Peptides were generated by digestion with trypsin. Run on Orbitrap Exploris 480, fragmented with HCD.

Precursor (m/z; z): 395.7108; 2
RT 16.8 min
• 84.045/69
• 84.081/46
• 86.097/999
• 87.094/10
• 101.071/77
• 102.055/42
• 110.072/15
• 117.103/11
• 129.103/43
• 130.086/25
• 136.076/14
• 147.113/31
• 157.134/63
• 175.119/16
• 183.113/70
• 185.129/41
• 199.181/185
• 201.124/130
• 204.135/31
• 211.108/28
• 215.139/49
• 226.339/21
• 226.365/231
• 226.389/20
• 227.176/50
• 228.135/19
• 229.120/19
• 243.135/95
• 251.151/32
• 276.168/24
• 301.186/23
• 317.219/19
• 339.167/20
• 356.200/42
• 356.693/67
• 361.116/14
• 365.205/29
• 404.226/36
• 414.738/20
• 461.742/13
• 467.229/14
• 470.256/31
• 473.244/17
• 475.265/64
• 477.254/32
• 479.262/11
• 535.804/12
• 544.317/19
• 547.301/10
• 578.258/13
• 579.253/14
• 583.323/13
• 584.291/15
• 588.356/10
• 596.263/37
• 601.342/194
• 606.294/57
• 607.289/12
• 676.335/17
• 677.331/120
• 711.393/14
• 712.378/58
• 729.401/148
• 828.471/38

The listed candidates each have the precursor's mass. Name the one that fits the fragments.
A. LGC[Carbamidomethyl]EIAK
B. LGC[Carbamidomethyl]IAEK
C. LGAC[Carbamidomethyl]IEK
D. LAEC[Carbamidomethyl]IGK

LAEC[Carbamidomethyl]IGK, choice D.

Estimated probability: 0.99
Assigned peaks: {"84.045": "imm E-H2O", "84.081": "imm K-NH3", "86.097": "imm L/I", "102.055": "imm E", "129.103": "y1-H2O", "130.086": "y1-NH3", "147.113": "y1", "157.134": "a2", "185.129": "b2", "204.135": "y2", "317.219": "y3", "339.167": "y6 2+", "361.116": "internal AEC[Carbamidomethyl]", "477.254": "y4", "606.294": "y5", "677.331": "y6"}
Probable co-eluting peptide: LLEVQGSRPGK, charge 3, m/z 395.23; its peaks: b2 227.176, y3 301.186, y6 601.342, y7 729.401, y8 828.471